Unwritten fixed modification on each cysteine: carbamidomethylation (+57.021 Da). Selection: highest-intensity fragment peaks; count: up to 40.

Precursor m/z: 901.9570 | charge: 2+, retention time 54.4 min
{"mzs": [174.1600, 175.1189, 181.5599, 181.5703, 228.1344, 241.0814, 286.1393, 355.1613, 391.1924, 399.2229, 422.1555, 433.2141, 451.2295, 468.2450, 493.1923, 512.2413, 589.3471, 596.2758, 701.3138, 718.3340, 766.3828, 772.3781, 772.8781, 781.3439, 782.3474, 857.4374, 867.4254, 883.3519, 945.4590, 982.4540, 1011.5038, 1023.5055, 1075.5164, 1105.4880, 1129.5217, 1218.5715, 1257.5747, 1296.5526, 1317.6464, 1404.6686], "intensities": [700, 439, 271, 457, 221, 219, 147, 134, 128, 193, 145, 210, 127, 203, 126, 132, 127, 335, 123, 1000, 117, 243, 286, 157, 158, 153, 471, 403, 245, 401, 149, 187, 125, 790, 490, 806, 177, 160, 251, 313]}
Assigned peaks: 175.1189 [y1] | 391.1924 [y3] | 399.2229 [b3] | 468.2450 [b4-H2O] | 701.3138 [y6-NH3] | 718.3340 [y6] | 945.4590 [y8] | 1105.4880 [y9] | 1218.5715 [y10] | 1317.6464 [y11] | 1404.6686 [y12]
Peptide call: LDK(ac)SVICNIPTESER (secure, 99%)
Molecular formula: C75H127N21O28S | Theoretical neutral mass: 1801.8880 Da | Precursor mass error: +6.3 ppm | Matched intensity: 39% | Bonds covered: 8 of 14 | Protein match: Peroxisomal ATPase PEX1 (PEX1, P24004) | Measured neutral mass: 1801.899 Da

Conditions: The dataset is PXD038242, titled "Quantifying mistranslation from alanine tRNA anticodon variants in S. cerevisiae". The material is from Saccharomyces cerevisiae. Experimental condition: material: cells; medium: medium lacking leucine and uracil. Proteins were digested with trypsin. Setup: Orbitrap Eclipse, HCD.